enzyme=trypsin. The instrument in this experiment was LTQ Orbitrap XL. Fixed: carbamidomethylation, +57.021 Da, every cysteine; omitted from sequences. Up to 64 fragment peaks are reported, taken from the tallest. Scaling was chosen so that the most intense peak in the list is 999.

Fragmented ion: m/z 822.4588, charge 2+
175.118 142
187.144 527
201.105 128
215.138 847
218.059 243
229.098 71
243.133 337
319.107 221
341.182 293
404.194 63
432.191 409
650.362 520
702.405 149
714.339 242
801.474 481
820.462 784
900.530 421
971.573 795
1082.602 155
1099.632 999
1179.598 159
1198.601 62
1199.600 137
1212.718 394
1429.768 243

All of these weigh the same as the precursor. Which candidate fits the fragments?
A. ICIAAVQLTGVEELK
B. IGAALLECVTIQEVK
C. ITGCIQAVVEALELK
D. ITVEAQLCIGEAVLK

It is C, ITGCIQAVVEALELK.

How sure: very likely
Assignments: 702.405: y6 | 801.474: y7 | 900.530: y8 | 971.573: y9 | 1099.632: y10 | 1212.718: y11 | 1429.768: y13 | 215.138: b2 | 432.191: b4 | 1082.602: y10-NH3 | 187.144: a2 | 404.194: a4 | 218.059: GC internal | 243.133: LE internal | 319.107: TGC internal